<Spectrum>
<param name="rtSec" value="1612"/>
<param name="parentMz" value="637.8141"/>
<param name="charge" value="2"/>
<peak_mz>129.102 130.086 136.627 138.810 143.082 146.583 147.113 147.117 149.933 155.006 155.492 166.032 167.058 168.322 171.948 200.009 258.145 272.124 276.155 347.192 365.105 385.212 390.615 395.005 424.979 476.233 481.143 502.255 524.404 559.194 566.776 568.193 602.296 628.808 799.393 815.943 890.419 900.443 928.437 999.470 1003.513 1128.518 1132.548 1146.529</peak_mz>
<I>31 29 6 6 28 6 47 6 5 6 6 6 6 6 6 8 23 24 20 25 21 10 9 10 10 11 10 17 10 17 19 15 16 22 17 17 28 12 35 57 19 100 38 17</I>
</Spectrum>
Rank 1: AAELEREEAEK
Estimated confidence: firm, 99%
Modifications: none
Molecular formula: C52H87N15O22
Calculated mass: 1273.6150 Da
Matched intensity: 75%
Cleavages seen: 8 of 10
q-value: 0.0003
Protein's organism: Candida albicans
Observed mass: 1273.614 Da
Fragment annotation: 147.113 -> y1, 276.155 -> y2, 347.192 -> y3, 476.233 -> y4, 890.419 -> y7, 1003.513 -> y8, 502.255 -> y8++, 1132.548 -> y9, 566.776 -> y9++, 602.296 -> y10++, 143.082 -> b2, 272.124 -> b3, 385.212 -> b4, 799.393 -> b7, 928.437 -> b8, 999.470 -> b9, 1128.518 -> b10, 129.102 -> y1-H2O, 130.086 -> y1-NH3, 258.145 -> y2-H2O, 900.443 -> a8, 628.808 -> prec-H2O++

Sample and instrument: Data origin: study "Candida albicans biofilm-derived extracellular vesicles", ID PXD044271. Source species: Candida albicans. Sample details: strain: SC5314; material: biofilm-derived extracellular vesicles; medium: RPMI 1640 with HEPES; time: 48 h biofilm growth. The proteins underwent trypsin digestion. The measurements were made on Q Exactive HF.